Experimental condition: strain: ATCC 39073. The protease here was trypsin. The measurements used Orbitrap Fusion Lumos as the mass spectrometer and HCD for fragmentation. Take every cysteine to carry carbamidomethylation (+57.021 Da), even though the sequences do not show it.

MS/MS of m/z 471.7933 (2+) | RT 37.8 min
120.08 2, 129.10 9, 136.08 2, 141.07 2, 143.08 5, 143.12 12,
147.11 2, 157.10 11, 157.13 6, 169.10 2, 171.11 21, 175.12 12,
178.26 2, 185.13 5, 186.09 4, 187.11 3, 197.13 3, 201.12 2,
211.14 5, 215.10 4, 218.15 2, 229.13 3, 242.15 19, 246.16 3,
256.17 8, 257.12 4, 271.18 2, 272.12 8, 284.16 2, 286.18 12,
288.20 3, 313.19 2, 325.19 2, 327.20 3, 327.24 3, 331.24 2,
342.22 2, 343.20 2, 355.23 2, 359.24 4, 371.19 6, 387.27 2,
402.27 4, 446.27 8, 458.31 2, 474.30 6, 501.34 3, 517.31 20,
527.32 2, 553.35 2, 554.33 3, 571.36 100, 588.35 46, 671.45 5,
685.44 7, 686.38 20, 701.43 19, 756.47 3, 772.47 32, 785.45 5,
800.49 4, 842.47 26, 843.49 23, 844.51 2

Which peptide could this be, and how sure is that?
VAALAASLAR (90%)

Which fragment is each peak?
143.08 = internal-AA; 143.12 = a2; 157.13 = internal-AL-CO; 171.11 = b2; 175.12 = y1; 185.13 = internal-AL; 201.12 = internal-SL; 229.13 = y2-NH3; 242.15 = b3; 246.16 = y2; 327.20 = internal-AALA; 327.24 = a4; 342.22 = y3-NH3; 343.20 = internal-LAAS; 355.23 = b4; 359.24 = y3; 446.27 = y4; 517.31 = y5; 588.35 = y6; 701.43 = y7; 772.47 = y8
Looks chimeric with: VGVDPSVIR (2+), giving 157.10 = b2; 256.17 = b3; 288.20 = y2; 371.19 = b4; 387.27 = y3; 474.30 = y4; 571.36 = y5; 686.38 = y6; 785.45 = y7; 842.47 = y8